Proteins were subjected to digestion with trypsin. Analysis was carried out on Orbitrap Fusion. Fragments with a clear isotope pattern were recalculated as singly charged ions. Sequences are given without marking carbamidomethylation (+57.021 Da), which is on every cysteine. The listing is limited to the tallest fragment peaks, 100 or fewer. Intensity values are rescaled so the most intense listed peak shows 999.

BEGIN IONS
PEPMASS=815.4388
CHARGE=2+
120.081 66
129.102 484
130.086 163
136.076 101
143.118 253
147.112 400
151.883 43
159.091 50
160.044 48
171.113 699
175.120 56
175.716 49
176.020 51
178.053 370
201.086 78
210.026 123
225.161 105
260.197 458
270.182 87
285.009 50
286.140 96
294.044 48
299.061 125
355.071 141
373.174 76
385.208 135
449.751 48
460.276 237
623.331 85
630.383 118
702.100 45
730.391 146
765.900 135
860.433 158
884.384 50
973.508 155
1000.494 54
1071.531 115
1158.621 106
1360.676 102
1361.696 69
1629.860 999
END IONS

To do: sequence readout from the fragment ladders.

For precursor m/z 815.4388 and charge 2+: neutral mass 1628.863 Da.

y ladder from the C-terminus, baseline water + proton = 19.018:
y1 147.112: +128.094 = K
y2 260.197: +113.085 = L/I
y4 460.276: +200.079 = a gap that may be A + E (this step gives no order)
y6 630.383: +170.107 = a gap that may be A + V, or G + L/I (this step gives no order)
y8 860.433: +230.050 = a gap consistent with D + D
y9 973.508: +113.075 = L/I
y11 1158.621: +185.113 = a gap that may be G + K (this step gives no order)
y13 1360.676: +202.055 = a gap that may be D + S (this step gives no order)
Beyond the last y ion, up to the whole peptide (MH+): 269.19 = a gap that may be L/I + R (this step gives no order)

b-ion ladder, read starting at the N-terminus, from a single proton (1.007):
b2 171.113: +170.106 = a gap that may be A + V, or G + L/I (this step gives no order)
b3 270.182: +99.069 = V
b4 385.208: +115.026 = D
b? 1000.494: +615.286 = a gap that this step does not resolve
b? 1071.531: +71.037 = A

b 385.208 plus y 1158.621 differs from the neutral mass plus two protons by 87.05 = S
b 1071.531 plus y 460.276 differs from the neutral mass plus two protons by 99.07 = V

That gives (170.106 Da)VDS(185.113 Da)L(230.050 Da)AV(200.079 Da)LK; these steps do not settle the rest. I and L are not distinguished.

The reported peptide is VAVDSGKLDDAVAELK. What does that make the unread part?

170.106 = VA (calculated 170.106)
185.113 = GK (calculated 185.116)
230.050 = DD (calculated 230.054)
200.079 = AE (calculated 200.080)
Peptide mass: 1628.862 Da (calculated).

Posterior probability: 0.99
Annotated peaks: [(129.102, "y1-18"), (130.086, "y1-17"), (143.118, "a2"), (147.112, "y1"), (171.113, "b2"), (201.086, "int(AE)"), (260.197, "y2"), (270.182, "b3"), (286.140, "int(AVD)"), (373.174, "int(AVDS)"), (385.208, "b4"), (460.276, "y4"), (623.331, "y12^2+"), (630.383, "y6"), (730.391, "y14^2+"), (765.900, "y15^2+"), (860.433, "y8"), (973.508, "y9"), (1000.494, "b10"), (1071.531, "b11"), (1158.621, "y11"), (1360.676, "y13"), (1629.860, "parent")]